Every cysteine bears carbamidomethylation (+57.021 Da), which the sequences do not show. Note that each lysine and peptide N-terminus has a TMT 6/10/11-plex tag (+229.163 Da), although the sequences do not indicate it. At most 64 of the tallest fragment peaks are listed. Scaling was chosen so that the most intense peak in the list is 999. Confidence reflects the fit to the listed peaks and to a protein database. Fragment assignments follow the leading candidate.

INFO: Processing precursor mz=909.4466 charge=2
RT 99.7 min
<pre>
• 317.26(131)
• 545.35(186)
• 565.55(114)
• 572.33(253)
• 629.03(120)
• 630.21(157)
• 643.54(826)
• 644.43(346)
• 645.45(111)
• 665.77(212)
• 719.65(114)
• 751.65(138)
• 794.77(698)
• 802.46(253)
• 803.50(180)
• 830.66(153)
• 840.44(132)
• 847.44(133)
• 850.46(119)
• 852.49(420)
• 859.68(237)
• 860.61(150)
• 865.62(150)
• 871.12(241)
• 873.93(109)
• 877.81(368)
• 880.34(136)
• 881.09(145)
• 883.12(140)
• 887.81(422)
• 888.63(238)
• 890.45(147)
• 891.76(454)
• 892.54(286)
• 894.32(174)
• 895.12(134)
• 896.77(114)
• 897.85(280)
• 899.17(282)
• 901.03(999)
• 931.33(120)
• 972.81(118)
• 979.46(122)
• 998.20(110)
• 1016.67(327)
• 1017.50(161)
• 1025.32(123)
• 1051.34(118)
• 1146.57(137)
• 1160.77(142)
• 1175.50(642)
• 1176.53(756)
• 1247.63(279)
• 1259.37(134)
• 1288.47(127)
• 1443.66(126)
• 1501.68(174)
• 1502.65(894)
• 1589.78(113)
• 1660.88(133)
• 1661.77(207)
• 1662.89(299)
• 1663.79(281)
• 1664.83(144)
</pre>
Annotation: 643.54 [y7], 887.81 [y9], 1016.67 [y10], 1501.68 [y14], 751.65 [y14(2+)], 317.26 [b1], 545.35 [b3], 802.46 [b5], 931.33 [b6], 1175.50 [b8], 644.43 [y7+i], 888.63 [y9+i], 1017.50 [y10+i]
Shortlist: {"SPMQEEEDLAAGVGR": "high, 90%"}
Matched intensity: 25%; Protein's organism: Homo sapiens; Precursor neutral mass: 1816.879 Da; Residues whose order the peaks leave open: P2-M3, Q4-E5, E7-D8, L9-R15

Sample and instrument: Species: Homo sapiens. Proteins were subjected to digestion with trypsin. Instrument: Orbitrap Fusion Lumos (fragmentation by CID). The fragment scans are low resolution (about ±0.5 m/z).